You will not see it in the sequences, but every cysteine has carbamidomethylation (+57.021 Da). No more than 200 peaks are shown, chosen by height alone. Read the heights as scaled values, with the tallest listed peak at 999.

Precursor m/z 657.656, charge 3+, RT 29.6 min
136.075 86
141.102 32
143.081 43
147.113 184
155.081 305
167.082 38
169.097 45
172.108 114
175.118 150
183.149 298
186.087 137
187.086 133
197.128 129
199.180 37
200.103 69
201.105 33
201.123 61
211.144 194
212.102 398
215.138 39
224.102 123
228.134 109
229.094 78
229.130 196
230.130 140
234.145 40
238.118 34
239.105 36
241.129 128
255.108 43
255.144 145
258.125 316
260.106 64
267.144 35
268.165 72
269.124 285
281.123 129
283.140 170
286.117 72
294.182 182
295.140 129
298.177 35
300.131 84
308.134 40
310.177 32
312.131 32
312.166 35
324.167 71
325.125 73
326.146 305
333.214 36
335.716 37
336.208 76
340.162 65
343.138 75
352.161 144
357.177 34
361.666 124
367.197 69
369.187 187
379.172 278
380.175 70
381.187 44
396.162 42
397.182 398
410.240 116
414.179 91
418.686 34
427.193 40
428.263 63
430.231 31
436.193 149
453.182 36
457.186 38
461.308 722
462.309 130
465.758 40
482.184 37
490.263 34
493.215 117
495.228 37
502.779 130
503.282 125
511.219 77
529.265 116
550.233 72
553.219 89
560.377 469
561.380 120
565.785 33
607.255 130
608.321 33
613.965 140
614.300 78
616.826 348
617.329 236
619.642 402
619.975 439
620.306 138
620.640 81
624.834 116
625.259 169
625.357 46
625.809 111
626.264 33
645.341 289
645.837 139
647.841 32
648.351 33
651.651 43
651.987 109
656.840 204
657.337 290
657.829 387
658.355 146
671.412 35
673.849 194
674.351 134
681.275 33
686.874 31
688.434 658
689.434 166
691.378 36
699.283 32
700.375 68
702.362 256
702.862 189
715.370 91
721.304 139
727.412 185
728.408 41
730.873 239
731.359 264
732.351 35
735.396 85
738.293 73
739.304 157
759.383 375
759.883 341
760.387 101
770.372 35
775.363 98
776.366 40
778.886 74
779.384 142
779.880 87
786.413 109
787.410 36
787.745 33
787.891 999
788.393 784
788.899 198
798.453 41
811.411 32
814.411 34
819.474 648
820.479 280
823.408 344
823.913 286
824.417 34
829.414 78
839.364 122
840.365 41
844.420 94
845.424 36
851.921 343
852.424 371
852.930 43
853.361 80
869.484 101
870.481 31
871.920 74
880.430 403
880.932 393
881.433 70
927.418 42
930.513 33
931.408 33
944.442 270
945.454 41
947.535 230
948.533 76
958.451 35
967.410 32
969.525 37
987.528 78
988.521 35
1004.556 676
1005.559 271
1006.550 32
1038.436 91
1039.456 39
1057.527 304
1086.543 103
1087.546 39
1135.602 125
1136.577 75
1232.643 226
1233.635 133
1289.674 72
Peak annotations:
147.113	y1+
234.145	y2+
461.308	y4+
560.377	y5+
688.434	y6+
819.474	y7+
410.240	y7++
947.535	y8+
1004.556	y9+
502.779	y9++
1135.602	y10+
1232.643	y11+
616.826	y11++
1289.674	y12+
645.341	y12++
673.849	y13++
702.362	y14++
730.873	y15++
759.383	y16++
787.891	y17++
823.408	y18++
851.921	y19++
880.430	y20++
619.642	y21+++
212.102	b3+
269.124	b4+
326.146	b5+
397.182	b6+
511.219	b8+
625.259	b10+
739.304	b12+
967.410	b14+
671.412	y6-NH3+
335.716	y6-H2O++
336.208	y6-NH3++
930.513	y8-NH3+
465.758	y8-NH3++
987.528	y9-NH3+
608.321	y11-NH3++
778.886	y17-H2O++
779.384	y17-NH3++
814.411	y18-H2O++
871.920	y20-NH3++
308.134	b5-H2O+
379.172	b6-H2O+
436.193	b7-H2O+
493.215	b8-H2O+
550.233	b9-H2O+
607.255	b10-H2O+
721.304	b12-H2O+
241.129	a4+
369.187	a6+
651.651	precursor-H2O+++
651.987	precursor-NH3+++
155.081	int. GP
186.087	int. GQ
228.134	int. QV
229.094	int. GGGG
260.106	int. QM
283.140	int. PGGA
340.162	int. PGGAG
414.179	int. PMGQ
380.175	b6-H2O+ M+1
462.309	y4+ M+1
503.282	y9++ M+1
561.380	y5+ M+1
617.329	y11++ M+1
619.975	y21+++ M+1
620.306	y21+++ M+2
620.640	y21+++ M+3
626.264	b10+ M+1
645.837	y12++ M+1
674.351	y13++ M+1
689.434	y6+ M+1
702.862	y14++ M+1
759.883	y16++ M+1
760.387	y16++ M+2
779.880	y17-NH3++ M+1
788.393	y17++ M+1
788.899	y17++ M+2
820.479	y7+ M+1
823.913	y18++ M+1
824.417	y18++ M+2
852.424	y19++ M+1
852.930	y19++ M+2
880.932	y20++ M+1
881.433	y20++ M+2
948.533	y8+ M+1
1005.559	y9+ M+1
Proposed peptide: GGPGGAGGGGGGPMGQMQVGK(me3)SK [0.85] or something else [0.15]
Theoretical neutral mass: 1969.9462 Da
Intensity explained: 66%
Cleavages seen: 20 of 22
From protein: AAA+ ATPase domain-containing protein (PANT1444_LOCUS8057, A0A7S0EH16)
Location: 187-209
Protein's organism: Phaeocystis antarctica
Precursor neutral mass: 1969.946 Da

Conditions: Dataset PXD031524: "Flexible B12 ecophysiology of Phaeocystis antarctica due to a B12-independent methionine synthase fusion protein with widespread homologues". Sample from Phaeocystis antarctica. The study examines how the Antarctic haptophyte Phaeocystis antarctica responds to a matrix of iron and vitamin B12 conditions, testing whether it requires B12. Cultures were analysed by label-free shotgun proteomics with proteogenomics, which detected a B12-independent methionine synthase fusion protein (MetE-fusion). Tryptic digests of culture proteins; trap and C18 reverse-phase nano-LC (140 min gradient) on a Q Exactive Orbitrap, data-dependent top-10 MS2, label-free. Protein cleavage by trypsin. Mass spectrometer used: Q Exactive.